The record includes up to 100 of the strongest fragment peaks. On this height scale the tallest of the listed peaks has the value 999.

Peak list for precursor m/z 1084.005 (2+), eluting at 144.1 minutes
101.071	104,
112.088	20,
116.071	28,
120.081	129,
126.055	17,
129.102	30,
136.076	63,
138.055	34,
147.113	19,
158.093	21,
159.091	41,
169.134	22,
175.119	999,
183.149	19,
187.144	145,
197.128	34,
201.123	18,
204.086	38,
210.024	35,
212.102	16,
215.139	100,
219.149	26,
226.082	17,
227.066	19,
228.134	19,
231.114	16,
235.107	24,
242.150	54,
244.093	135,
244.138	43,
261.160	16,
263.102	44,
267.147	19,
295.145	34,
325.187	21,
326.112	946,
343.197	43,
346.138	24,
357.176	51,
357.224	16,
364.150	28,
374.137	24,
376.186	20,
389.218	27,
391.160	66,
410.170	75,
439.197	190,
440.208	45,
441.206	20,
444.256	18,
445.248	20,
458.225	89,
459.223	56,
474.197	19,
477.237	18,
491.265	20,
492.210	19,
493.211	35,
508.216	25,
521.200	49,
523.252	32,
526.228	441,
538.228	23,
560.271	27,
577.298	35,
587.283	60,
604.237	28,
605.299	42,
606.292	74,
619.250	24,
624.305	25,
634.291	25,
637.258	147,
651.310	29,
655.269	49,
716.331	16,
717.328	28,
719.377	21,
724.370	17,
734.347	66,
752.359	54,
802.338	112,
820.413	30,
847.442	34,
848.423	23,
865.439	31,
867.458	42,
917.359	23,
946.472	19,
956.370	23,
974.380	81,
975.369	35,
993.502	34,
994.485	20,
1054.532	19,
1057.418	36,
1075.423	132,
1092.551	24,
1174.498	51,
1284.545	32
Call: TLQDFFLQVTGDFESIC[+47.9847]R
Reliability: 0.90
Modified residues: trioxidation on C17 | Molecular formula: C95H143N23O33S | Theoretical neutral mass: 2165.9939 Da | Bonds covered: 16 of 17 | From protein: UDP-glucuronosyltransferase 2A3 (Ugt2a3, Q8BWQ1) | Position in protein: 111-128 | Order taken from the database: T1-L2
Peak labels: 175.119 y1, 326.112 y2, 526.228 y4, 439.197 y3, 637.258 y5-H2O, 187.144 a2, 244.093 int(QD), 1075.423 y9, 120.081 Imm-F, 802.338 y6, 101.071 Imm-Q, 215.139 b2, 458.225 b4, 974.380 y8, 410.170 int(DFF), 391.160 int(QDF), 734.347 b6-H2O, 587.283 b5-H2O, 242.150 int(LQ), 752.359 b6, 357.176 int(LQD), 1174.498 y10, 655.269 y5, 440.208 b4-H2O, 263.102 int(DF), 343.197 b3, 605.299 b5, 1057.418 y9-H2O, 577.298 a5, 197.128 b2-H2O, 847.442 b7-H2O, 295.145 int(FF), 993.502 b8, 1284.545 y11-H2O, 523.252 int(DFFL), 865.439 b7, 364.150 int(FES), 389.218 int(FLQ), 508.216 y4-H2O, 235.107 int(DF-CO), 346.138 int(FES-H2O), 538.228 y9²⁺, 956.370 y8-H2O, 917.359 y7, 848.423 b7-NH3, 325.187 b3-H2O, 158.093 y1-NH3, 112.088 Imm-R-NH3, 228.134 int(QV), 267.147 int(FF-CO), 201.123 int(VT), 261.160 int(FL)

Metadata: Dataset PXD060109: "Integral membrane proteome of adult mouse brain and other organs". The analysed material came from Mus musculus. Recorded for this sample: genotype: wild type; material: intestine; extract: integral membrane fraction (carbonate-extracted); time: adult. Proteins were cut into peptides with trypsin.